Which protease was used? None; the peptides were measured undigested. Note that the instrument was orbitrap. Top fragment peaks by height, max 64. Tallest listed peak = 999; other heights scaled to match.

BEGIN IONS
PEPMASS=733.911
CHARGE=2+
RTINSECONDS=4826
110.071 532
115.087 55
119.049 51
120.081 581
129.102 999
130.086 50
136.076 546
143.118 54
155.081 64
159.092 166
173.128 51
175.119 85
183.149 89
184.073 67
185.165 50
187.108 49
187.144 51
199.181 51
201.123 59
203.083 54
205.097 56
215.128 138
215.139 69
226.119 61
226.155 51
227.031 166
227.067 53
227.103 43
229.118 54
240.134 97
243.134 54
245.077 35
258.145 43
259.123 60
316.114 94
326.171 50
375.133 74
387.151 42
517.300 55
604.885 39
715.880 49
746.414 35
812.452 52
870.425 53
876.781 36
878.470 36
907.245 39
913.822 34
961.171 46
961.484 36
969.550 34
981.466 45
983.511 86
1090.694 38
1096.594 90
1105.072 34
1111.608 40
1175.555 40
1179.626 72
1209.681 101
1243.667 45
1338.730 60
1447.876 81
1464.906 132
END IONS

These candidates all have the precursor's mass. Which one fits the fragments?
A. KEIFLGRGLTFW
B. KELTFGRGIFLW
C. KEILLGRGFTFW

The answer is C.

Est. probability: 0.99
Assignments: 120.081 (immonium F) | 159.092 (immonium W) | 205.097 (y1) | 240.134 (b2-H2O) | 258.145 (b2) | 870.425 (y7) | 983.511 (y8) | 1096.594 (y9) | 1209.681 (y10) | 1338.730 (y11)